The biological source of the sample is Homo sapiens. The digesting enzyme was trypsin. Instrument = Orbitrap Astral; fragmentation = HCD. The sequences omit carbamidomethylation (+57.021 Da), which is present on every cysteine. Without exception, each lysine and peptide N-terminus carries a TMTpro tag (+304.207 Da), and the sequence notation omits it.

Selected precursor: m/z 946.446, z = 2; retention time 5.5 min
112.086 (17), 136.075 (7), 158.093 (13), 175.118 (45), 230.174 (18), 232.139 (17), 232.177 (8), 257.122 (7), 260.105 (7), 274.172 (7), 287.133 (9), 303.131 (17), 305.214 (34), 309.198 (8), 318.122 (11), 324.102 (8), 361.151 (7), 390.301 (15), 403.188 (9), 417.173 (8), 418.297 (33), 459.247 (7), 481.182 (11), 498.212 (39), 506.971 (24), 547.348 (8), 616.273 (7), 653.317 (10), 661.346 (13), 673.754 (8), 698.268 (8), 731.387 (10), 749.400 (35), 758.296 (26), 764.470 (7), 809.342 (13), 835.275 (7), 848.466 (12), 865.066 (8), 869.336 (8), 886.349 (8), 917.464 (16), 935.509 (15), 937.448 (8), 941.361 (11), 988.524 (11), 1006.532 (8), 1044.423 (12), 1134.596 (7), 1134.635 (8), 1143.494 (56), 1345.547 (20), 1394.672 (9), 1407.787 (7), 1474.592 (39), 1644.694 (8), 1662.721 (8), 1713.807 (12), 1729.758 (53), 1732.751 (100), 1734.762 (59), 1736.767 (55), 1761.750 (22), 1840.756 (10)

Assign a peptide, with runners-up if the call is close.
LESDVSAQMEYCR
Match confidence: secure

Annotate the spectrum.
* 175.118 = y1
* 498.212 = y3
* 758.296 = y5
* 886.349 = y6
* 1044.423 = y8
* 1143.494 = y9
* 1345.547 = y11
* 1474.592 = y12
* 418.297 = b1
* 749.400 = b4
* 848.466 = b5
* 935.509 = b6
* 1006.532 = b7
* 1134.596 = b8
* 1394.672 = b10
* 158.093 = y1-NH3
* 318.122 = y2-NH3
* 481.182 = y3-NH3
* 869.336 = y6-NH3
* 731.387 = b4-H2O
* 988.524 = b7-H2O
* 390.301 = a1
* 937.448 = precursor-H2O²⁺
* 260.105 = internal QM
* 287.133 = internal SAQ
* 324.102 = internal YC
* 112.086 = imm(R-NH3)
* 136.075 = imm(Y)
* 305.214 = cleaved tag